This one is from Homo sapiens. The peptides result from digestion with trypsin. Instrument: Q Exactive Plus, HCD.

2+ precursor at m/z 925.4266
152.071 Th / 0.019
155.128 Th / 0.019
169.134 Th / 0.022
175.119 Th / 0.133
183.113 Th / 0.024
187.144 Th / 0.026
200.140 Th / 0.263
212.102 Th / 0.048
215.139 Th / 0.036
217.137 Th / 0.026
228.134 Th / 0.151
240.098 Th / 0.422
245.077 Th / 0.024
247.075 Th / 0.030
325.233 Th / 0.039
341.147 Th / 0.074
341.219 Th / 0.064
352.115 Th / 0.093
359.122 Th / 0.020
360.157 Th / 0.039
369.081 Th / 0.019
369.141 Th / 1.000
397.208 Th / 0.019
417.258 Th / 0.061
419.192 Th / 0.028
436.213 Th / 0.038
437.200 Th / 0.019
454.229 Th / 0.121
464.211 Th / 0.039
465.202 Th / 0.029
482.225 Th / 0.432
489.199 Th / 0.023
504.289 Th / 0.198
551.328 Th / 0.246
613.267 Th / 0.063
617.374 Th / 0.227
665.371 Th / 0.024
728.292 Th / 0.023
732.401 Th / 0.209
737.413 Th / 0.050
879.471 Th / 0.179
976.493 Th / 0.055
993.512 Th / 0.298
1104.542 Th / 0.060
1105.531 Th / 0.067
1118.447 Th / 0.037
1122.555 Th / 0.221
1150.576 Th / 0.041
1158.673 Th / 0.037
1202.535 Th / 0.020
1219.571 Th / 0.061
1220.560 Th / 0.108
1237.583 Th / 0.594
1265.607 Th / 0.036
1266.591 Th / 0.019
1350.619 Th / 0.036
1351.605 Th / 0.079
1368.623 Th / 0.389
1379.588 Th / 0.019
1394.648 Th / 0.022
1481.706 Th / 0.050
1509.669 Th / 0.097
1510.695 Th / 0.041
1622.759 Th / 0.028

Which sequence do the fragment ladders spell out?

Precursor neutral mass is 1848.839 Da (m/z 925.4266, charge state 2+).

Stepping through the y ions from the C-terminus, beginning from water plus a proton (19.018):
y1 175.119: +156.101 = R
y 417.258: +242.139 = a gap that may be E + L/I, or K + N (this step gives no order)
y 504.289: +87.031 = S
y 617.374: +113.085 = L/I
y 732.401: +115.027 = D
y 879.471: +147.070 = F
y 993.512: +114.041 = N
y 1122.555: +129.043 = E
y 1237.583: +115.028 = D
y 1368.623: +131.040 = M
y 1481.706: +113.083 = L/I
Last y -> MH+ (whole peptide): 368.14 = unidentified residues

From the N-terminus, the b series, with one proton (1.007) as its origin:
b 240.098: +239.091 = unidentified residues
b 369.141: +129.043 = E
b 482.225: +113.084 = L/I
b 613.267: +131.042 = M
b 728.292: +115.025 = D
b 1118.447: +390.155 = unidentified residues

Partial sequence: (239.091 Da)ELMDENFDLS(242.139 Da)R. Any L could be I.

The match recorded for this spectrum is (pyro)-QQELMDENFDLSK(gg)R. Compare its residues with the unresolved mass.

239.091: (pyro)-QQ, 239.091 by calculation
242.139: K(gg), 242.138 by calculation
Calculated mass 1848.831 Da; observed 1848.839 Da.

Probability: 0.99
Peak assignments: y1 175.119 | a2 212.102 | b2 240.098 | int(DE) 245.077 | int(MD) 247.075 | a3 341.147 | b3-NH3 352.115 | int(DEN) 359.122 | int(LMD) 360.157 | b3 369.141 | y2 417.258 | a4 454.229 | b4-H2O 464.211 | b4-NH3 465.202 | b4 482.225 | int(ELMD) 489.199 | y3 504.289 | b5 613.267 | y4 617.374 | b6 728.292 | y5 732.401 | y6 879.471 | y7-NH3 976.493 | y7 993.512 | y8-H2O 1104.542 | y8-NH3 1105.531 | b9 1118.447 | y8 1122.555 | y9-H2O 1219.571 | y9-NH3 1220.560 | y9 1237.583 | y10-H2O 1350.619 | y10-NH3 1351.605 | y10 1368.623 | y11 1481.706